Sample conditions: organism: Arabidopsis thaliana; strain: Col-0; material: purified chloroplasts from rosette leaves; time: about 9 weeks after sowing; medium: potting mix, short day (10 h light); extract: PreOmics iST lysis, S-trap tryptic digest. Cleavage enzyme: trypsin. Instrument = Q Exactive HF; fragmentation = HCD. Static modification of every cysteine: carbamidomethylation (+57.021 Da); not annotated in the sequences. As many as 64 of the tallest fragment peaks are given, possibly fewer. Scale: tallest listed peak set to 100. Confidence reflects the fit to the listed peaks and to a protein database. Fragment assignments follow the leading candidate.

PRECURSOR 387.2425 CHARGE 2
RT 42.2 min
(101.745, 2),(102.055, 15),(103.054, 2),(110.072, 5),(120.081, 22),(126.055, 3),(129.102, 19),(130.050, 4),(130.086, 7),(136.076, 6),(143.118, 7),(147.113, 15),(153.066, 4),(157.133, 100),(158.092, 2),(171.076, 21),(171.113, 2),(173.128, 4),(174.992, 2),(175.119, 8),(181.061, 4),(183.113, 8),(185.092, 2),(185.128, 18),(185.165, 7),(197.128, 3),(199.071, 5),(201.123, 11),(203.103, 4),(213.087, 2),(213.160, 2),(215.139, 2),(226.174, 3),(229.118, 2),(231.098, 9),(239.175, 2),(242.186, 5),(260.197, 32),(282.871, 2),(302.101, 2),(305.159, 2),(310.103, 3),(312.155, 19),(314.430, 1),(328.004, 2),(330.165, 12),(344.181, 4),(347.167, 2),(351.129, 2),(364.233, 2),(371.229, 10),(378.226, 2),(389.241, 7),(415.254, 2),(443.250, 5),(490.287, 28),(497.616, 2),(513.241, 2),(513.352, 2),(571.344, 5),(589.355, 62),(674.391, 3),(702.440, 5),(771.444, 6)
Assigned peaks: 102.055 imm(E); 129.102 y1-H2O; 130.086 y1-NH3; 147.113 y1; 157.133 a2; 173.128 int(VT-CO); 183.113 int(VT-H2O); 185.128 b2; 185.165 int(LV-CO); 201.123 int(VT); 203.103 int(TE-CO); 213.087 int(TE-H2O); 213.160 int(LV); 231.098 int(TE); 242.186 y2-H2O; 260.197 y2; 312.155 int(VTE-H2O); 330.165 int(VTE); 344.181 int(TEL); 371.229 y3-H2O; 389.241 y3; 443.250 int(LVTE); 490.287 y4; 571.344 y5-H2O; 589.355 y5; 702.440 y6
Putative peptide: ALVTELK 99%
Modified residues: none
Theoretical neutral mass: 772.4695 Da
Precursor error: +1.3 ppm
Matched intensity: 74%
From protein: Chaperonin 60 subunit beta 1, chloroplastic (CPN60B1, P21240)
Neutral mass: 772.470 Da